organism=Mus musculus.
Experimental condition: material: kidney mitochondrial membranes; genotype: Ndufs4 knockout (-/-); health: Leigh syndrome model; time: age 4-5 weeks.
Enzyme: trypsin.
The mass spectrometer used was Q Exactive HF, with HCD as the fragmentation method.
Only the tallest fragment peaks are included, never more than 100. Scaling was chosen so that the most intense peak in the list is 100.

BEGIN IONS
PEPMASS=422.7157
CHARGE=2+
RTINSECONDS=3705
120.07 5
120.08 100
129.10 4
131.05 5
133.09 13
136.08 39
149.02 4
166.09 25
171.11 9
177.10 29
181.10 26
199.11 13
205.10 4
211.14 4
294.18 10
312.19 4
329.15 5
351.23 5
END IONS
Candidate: unknown
Neutral mass: 843.417 Da